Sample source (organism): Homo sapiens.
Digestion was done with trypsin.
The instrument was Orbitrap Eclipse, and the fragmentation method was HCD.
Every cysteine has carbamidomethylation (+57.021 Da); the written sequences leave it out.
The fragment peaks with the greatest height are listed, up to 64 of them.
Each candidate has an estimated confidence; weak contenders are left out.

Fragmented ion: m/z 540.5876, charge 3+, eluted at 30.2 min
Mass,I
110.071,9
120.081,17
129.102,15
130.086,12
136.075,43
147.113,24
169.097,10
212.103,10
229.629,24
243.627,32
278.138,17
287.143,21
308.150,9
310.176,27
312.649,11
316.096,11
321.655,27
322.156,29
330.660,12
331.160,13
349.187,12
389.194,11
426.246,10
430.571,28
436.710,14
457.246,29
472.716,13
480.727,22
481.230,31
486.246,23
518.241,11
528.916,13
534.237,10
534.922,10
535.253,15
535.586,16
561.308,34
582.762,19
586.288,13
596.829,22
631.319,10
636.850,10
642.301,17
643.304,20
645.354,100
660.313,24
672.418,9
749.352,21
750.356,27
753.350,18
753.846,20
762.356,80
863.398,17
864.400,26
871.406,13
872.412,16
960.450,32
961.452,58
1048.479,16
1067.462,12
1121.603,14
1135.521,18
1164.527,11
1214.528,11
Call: PPGPHSSPNYEFYK
Confidence: 99%
Mods: none | Chemical formula: C76H102N18O22 | Explained intensity: 37% | Bond coverage: 10 of 13 | Protein: Ephrin-B3 (EFNB3, Q15768) | Protein positions: 67-80 | Order taken from the database: P1-P4
Peak assignments: {"136.075": "imm. Y", "960.450": "y7", "243.627": "b5^2+", "457.246": "y3", "310.176": "y2", "321.655": "b7-18^2+", "660.313": "b7", "147.113": "y1", "486.246": "b5", "480.727": "y7^2+", "287.143": "b6^2+", "749.352": "y5", "120.081": "imm. F", "642.301": "b7-18", "863.398": "y6", "278.138": "b6-18^2+", "129.102": "y1-18", "586.288": "y4", "871.406": "b9", "330.660": "b7^2+", "349.187": "b4", "130.086": "y1-17", "389.194": "int PGPH", "110.071": "imm. H"}